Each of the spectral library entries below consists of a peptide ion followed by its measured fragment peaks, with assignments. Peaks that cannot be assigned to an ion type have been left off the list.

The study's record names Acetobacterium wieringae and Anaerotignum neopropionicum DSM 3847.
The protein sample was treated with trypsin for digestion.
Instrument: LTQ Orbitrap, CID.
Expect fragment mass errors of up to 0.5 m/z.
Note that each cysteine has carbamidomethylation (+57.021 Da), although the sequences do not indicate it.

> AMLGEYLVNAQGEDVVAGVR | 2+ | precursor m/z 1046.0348
* 402.2, 132 = y4+
* 501.5, 117 = y5+
* 515.4, 76 = y10++
* 778.5, 176 = b7+
* 877.6, 585 = b8+
* 901.6, 470 = y9+
* 974.4, 259 = b9-NH3+
* 991.4, 182 = b9+
* 1029.6, 480 = y10+
* 1100.5, 478 = y11+
* 1214.7, 999 = y12+
* 1313.8, 155 = y13+
* 1760.9, 217 = b17+
ID confidence: 0.99

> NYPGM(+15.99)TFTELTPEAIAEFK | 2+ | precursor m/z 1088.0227
* 904.4, 165 = y8+
* 905.5, 31 = y8+ 13C
* 940.9, 96 = y17-H2O++ or y17-NH3++
* 949.6, 999 = y17++
* 1005.5, 98 = y9+
* 1006.5, 26 = y9+ 13C
* 1030.9, 23 = y18++
* 1118.4, 34 = y10+
* 1119.5, 18 = y10+ 13C
* 1153.4, 21 = b10-NH3+
* 1170.5, 35 = b10+
* 1171.5, 13 = b10+ 13C
* 1247.5, 30 = y11+
* 1253.6, 35 = b11-H2O+
* 1271.3, 52 = b11+
* 1272.3, 18 = b11+ 13C
* 1348.7, 51 = y12+
* 1349.6, 15 = y12+ 13C
* 1495.8, 23 = y13+
* 1596.6, 25 = y14+
ID confidence: 0.98

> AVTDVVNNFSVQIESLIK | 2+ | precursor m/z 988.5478
* 460.4, 160 = y4+
* 468.2, 220 = b5-H2O+
* 571.3, 169 = y5-H2O+
* 585.4, 155 = b6+
* 589.5, 123 = y5+
* 699.3, 88 = b7+
* 702.5, 307 = y6+
* 830.4, 999 = y7+
* 831.6, 185 = y7+ 13C
* 929.8, 346 = y8+
* 943.4, 351 = b9-NH3+
* 960.5, 367 = b9+
* 1016.7, 995 = y9+
* 1129.4, 125 = b11-NH3+
* 1146.4, 172 = b11+
* 1147.2, 87 = b11+ 13C
* 1163.6, 233 = y10+
* 1387.6, 116 = b13+
* 1391.6, 898 = y12+
* 1392.5, 139 = y12+ 13C
* 1473.8, 160 = y13-NH3+
* 1829.8, 167 = b17+
ID confidence: 0.90

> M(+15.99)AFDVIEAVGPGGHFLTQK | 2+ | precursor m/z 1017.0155
* 376.3, 42 = y3+
* 481.2, 44 = b4+
* 489.1, 44 = y4+
* 580.3, 61 = b5+
* 636.5, 74 = y5+
* 693.3, 37 = b6+
* 804.3, 37 = b7-H2O+
* 822.3, 68 = b7+
* 830.5, 67 = y7+
* 887.5, 34 = y8+
* 893.4, 138 = b8+
* 894.3, 47 = b8+ 13C
* 908.0, 31 = y17++
* 966.5, 32 = y9-H2O+
* 967.5, 55 = y9-NH3+
* 974.5, 86 = b9-H2O+
* 984.7, 987 = y9+
* 992.5, 259 = b9+
* 993.5, 67 = b9+ 13C
* 1031.4, 43 = b10-H2O+
* 1041.6, 999 = y10+
* 1042.6, 306 = y10+ 13C
* 1049.3, 100 = b10+
* 1140.7, 279 = y11+
* 1141.7, 88 = y11+ 13C
* 1211.8, 289 = y12+
* 1212.7, 58 = y12+ 13C
* 1322.6, 35 = y13-H2O+
* 1340.7, 271 = y13+
* 1341.6, 99 = y13+ 13C
* 1397.7, 42 = b14+
* 1453.8, 155 = y14+
* 1454.9, 83 = y14+ 13C
* 1657.7, 100 = b16+
* 1658.8, 37 = b16+ 13C
* 1758.8, 39 = b17+
ID confidence: 0.99

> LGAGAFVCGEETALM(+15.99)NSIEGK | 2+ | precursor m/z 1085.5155
* 446.2, 94 = y4+
* 499.3, 122 = b6-H2O+
* 598.4, 221 = b7-H2O+
* 647.3, 253 = y6+
* 776.4, 94 = b8+
* 777.8, 90 = y14++
* 794.4, 311 = y7+
* 795.4, 173 = y7+ 13C
* 907.4, 454 = y8+
* 908.6, 175 = y8+ 13C
* 944.3, 191 = b10-H2O+
* 978.4, 488 = y9+
* 979.6, 83 = y9+ 13C
* 1000.4, 122 = y19++
* 1062.4, 125 = y10-NH3+
* 1190.6, 123 = y11-H2O+
* 1192.3, 138 = b12+
* 1193.2, 89 = b12+ 13C
* 1208.6, 481 = y11+
* 1263.4, 156 = b13+
* 1376.5, 197 = b14+
* 1394.5, 808 = y13+
* 1395.6, 480 = y13+ 13C
* 1537.7, 350 = y14-NH3+
* 1554.7, 999 = y14+
* 1555.7, 676 = y14+ 13C
* 1653.9, 309 = y15+
ID confidence: 0.99